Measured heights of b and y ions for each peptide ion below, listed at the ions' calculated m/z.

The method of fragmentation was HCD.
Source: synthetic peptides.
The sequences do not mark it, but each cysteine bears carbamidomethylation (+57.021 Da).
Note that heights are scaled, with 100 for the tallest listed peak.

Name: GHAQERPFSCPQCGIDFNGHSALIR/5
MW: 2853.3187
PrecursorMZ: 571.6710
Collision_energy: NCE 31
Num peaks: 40
175.119 13 y1
195.088 29 b2
262.117 1 b5++
266.125 8 b3
288.203 5 y2
340.167 3 b6++
348.711 4 y6++
377.222 4 y7++
388.694 1 b7++
390.842 1 b10+++
394.183 3 b4
401.287 5 y3
434.243 11 y8++
462.228 9 b8++
465.879 4 b12+++
472.324 7 y4
487.242 3 y13+++
505.744 23 b9++
507.778 22 y9++
519.222 3 b13+++
523.226 4 b5
559.356 21 y5
562.279 7 y15+++
565.291 60 y10++
585.759 100 b10++
621.833 15 y11++
634.285 5 b11++
650.344 46 y12++
679.327 4 b6
696.415 9 y6
698.315 15 b12++
730.359 33 y13++
753.437 17 y7
806.841 4 b14++
867.480 13 y8
923.448 2 b8
1010.480 1 b9
1014.548 6 y9
1129.575 9 y10
1170.511 4 b10

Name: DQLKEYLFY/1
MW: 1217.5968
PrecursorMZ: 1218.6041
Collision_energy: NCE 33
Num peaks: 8
244.093 100 b2
329.150 3 y2
357.177 31 b3
485.272 7 b4
614.314 47 b5
777.378 24 b6
890.462 7 b7
1037.530 3 b8

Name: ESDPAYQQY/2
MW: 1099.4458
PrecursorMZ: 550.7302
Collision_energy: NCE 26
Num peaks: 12
182.081 100 y1
217.082 5 b2
310.140 23 y2
332.109 5 b3
438.198 9 y3
500.199 27 b5
601.262 5 y4
663.262 40 b6
769.352 19 y6
791.321 26 b7
884.378 2 y7
919.379 20 b8

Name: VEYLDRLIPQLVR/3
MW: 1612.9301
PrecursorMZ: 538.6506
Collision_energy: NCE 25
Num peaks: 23
175.119 1 y1
229.118 22 b2
274.187 1 y2
306.695 22 y5++
363.237 1 y6++
387.271 2 y3
388.701 2 b6++
392.182 2 b3
445.243 7 b7++
497.830 2 y8++
501.785 2 b8++
505.266 1 b4
515.330 2 y4
555.343 5 y9++
611.885 13 y10++
612.383 55 y5
693.417 100 y11++
725.467 1 y6
757.938 25 y12++
776.394 3 b6
838.551 1 y7
889.478 14 b7
1002.562 9 b8

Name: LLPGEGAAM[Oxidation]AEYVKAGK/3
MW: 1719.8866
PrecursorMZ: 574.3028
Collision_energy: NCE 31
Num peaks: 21
147.113 13 y1
204.134 8 y2
227.175 27 b2
275.171 17 y3
333.203 4 y6++
403.266 14 y4
433.243 3 y8++
502.335 11 y5
506.760 3 y9++
542.279 6 y10++
577.797 3 y11++
606.308 12 y12++
665.398 25 y6
670.829 5 y13++
699.340 24 y14++
747.867 100 y15++
794.441 10 y7
865.478 17 y8
1012.513 3 y9
1083.550 4 y10
1211.609 3 y12

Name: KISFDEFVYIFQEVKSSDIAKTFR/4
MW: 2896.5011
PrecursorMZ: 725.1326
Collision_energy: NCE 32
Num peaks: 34
175.119 23 y1
242.186 9 b2
311.687 8 y5++
322.187 5 y2
368.229 15 y6++
423.235 18 y3
512.775 7 y9++
551.330 17 y4
552.630 17 y14+++
565.282 8 b9++
576.822 22 y10++
590.325 22 y15+++
591.314 11 b5
622.367 20 y5
626.356 25 y11++
644.679 13 y16+++
690.878 30 y12++
720.356 30 b6
735.451 8 y6
754.907 33 y13++
828.441 94 y14++
867.425 37 b7
884.983 39 y15++
937.490 12 b15++
937.510 12 y8
966.493 100 b8
966.515 100 y16++
1016.049 20 y17++
1024.522 26 b17++
1024.542 26 y9
1082.036 8 b18++
1129.556 18 b9
1152.637 7 y10
1242.641 6 b10

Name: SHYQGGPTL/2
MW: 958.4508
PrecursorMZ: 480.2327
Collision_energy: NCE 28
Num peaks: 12
132.102 47 y1
225.098 31 b2
233.150 6 y2
315.635 9 b6++
330.202 16 y3
364.162 5 b7++
388.162 21 b3
414.685 18 b8++
516.220 18 b4
573.242 8 b5
630.263 100 b6
828.363 38 b8

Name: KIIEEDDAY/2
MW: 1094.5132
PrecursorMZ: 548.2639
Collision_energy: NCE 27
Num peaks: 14
182.081 100 y1
242.186 3 b2
253.118 16 y2
355.270 16 b3
422.208 3 b7++
483.172 1 y4
484.313 6 b4
612.215 2 y5
613.356 7 b5
728.383 8 b6
741.257 2 y6
843.409 61 b7
854.341 1 y7
914.447 89 b8

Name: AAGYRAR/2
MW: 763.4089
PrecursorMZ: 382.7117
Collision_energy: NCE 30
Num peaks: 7
143.081 68 b2
175.119 100 y1
246.156 16 y2
311.675 35 y5++
347.193 59 y6++
519.267 15 b5
622.342 16 y5